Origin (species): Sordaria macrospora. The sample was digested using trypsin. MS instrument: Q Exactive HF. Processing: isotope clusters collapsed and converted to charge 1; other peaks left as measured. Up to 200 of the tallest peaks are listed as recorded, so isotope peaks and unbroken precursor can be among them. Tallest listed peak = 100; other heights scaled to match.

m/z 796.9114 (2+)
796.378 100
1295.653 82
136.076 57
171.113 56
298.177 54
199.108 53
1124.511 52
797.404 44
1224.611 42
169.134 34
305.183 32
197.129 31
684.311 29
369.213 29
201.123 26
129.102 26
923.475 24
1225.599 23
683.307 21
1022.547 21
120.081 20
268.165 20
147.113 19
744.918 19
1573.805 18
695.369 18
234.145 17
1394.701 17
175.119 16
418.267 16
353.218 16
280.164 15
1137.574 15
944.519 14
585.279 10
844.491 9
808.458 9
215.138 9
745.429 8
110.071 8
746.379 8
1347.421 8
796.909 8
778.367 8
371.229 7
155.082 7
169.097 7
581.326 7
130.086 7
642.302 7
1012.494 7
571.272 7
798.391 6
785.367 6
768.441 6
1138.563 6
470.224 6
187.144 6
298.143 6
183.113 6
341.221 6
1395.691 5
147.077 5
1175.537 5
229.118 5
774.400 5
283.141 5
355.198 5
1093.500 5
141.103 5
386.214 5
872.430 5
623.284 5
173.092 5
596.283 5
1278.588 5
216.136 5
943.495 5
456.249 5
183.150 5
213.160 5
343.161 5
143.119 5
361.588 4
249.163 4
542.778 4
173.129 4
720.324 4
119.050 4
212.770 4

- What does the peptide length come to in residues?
  Length: 15 residues.

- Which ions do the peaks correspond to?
  147.11 y1 +K
234.15 y2 +S
305.18 y3 +A
418.27 y4 +I
581.33 y5 +Y
695.37 y6 +N
808.46 y7 +L
923.48 y8 +D
1022.55 y9 +V
1137.57 y10 +D
1224.61 y11 +S
1295.65 y12 +A
1394.70 y13 +V
746.38 y14(2+) +P
199.11 b2 +TP
298.18 b3 +V
369.21 b4 +A
456.25 b5 +S
571.27 b6 +D
785.37 b8 +VD
1012.49 b10 +LN
1175.54 b11 +Y
129.10 y1-H2O
130.09 y1-NH3
216.14 y2-H2O
280.16 b3-H2O
171.11 a2
796.91 precursor(2+)
169.13 internal PV-CO
197.13 internal PV
201.12 internal DL-CO
229.12 internal DL
268.17 internal PVA
343.16 internal DLN
355.20 internal PVAS
470.22 internal PVASD
136.08 imm(Y)

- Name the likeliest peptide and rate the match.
  TPVASDVDLNYIASK (firm)

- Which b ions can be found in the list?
  b2, b3, b4, b5, b6, b8, b10 and b11.

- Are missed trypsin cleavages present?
  Missed sites: 0.

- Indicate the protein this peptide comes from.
  CDC48 protein (SMACR_00109, A0A8S8ZNS3), residues 685 to 699.